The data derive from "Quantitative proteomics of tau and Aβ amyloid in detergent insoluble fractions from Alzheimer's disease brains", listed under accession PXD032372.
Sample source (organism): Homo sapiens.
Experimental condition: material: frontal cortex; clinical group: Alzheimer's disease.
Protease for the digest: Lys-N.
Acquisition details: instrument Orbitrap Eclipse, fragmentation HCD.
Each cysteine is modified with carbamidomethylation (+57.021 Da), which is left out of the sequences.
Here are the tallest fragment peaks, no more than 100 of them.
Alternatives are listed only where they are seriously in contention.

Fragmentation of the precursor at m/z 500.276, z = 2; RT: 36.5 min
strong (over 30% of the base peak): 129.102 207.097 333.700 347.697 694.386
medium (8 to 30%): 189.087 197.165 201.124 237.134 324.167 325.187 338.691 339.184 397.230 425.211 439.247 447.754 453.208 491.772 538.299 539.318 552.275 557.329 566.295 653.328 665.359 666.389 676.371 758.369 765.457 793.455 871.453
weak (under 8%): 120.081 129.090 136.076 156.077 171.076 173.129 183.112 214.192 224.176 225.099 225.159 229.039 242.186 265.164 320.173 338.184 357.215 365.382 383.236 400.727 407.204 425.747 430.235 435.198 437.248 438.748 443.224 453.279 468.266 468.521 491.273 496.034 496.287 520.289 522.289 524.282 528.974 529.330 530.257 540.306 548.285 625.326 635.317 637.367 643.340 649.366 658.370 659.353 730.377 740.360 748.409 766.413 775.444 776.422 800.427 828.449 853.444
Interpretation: KIDLSHVTS
Conf.: near certain, 99%
Intensity explained: 57%
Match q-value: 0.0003
Taxon: Homo sapiens
Observed mass: 998.537 Da
Residues whose order the peaks leave open: none
Peak assignments: b6 694.39; b6(2+) 347.70; y2 207.10; y7 758.37; internal-DLSH 453.21; b7 793.46; b6-NH3(2+) 339.18; b8(2+) 447.75; b5 557.33; y8 871.45; b6-H2O 676.37; b7(2+) 397.23; a6 666.39; internal-LS 201.12; y2-H2O 189.09; y4-H2O 425.21; b6-H2O(2+) 338.69; a7 765.46; b5-H2O 539.32; internal-HV 237.13; b8-NH3(2+) 439.25; internal-SHV 324.17; y4 443.22; b8-H2O(2+) 438.75; internal-SH 225.10; internal-LSH 338.18; y7-H2O 740.36; internal-LS-CO 173.13; y5 530.26; parent-H2O(2+) 491.27; b2 242.19; internal-LSHV 437.25; b3 357.22; b5-NH3 540.31; y8-H2O 853.44; a2 214.19; y6 643.34; a5 529.33; b2-H2O 224.18; b2-NH3 225.16; b7-H2O 775.44; b7-NH3 776.42; y6-H2O 625.33; internal-LS-H2O 183.11; internal-LSH-H2O 320.17